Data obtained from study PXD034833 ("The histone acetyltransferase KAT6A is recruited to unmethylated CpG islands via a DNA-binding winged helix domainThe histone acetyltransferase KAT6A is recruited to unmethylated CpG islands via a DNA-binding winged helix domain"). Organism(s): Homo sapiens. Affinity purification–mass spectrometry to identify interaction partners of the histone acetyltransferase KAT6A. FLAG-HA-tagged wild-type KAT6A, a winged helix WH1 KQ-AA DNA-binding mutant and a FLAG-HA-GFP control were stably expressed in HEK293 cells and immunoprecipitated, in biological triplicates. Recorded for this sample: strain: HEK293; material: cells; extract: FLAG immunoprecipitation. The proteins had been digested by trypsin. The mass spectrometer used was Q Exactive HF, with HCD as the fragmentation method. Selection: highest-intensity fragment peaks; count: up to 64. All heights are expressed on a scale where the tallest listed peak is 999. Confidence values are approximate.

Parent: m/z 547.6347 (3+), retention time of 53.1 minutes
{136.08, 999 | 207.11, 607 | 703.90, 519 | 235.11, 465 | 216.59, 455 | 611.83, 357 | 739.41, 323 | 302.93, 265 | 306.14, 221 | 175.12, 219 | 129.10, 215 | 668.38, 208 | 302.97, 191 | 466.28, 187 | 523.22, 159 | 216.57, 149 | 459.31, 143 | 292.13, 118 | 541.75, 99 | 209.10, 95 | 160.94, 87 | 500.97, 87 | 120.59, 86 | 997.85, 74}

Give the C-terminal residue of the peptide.
That is arginine (R).

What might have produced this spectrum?
YAALYQPLFDKRR
ID confidence: high, 99%

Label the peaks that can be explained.
y1	175.12
y3	459.31
y7^2+	466.28
y9^2+	611.83
y10^2+	668.38
y11^2+	703.90
y12^2+	739.41
b2	235.11
b3	306.14
a2	207.11
YQ internal	292.13
imm. Y	136.08

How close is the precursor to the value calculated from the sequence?
From the calculated m/z, 547.6351, an error of -0.7 ppm follows.

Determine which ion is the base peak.
The ion imm. Y accounts for m/z 136.08: the immonium ion of tyrosine.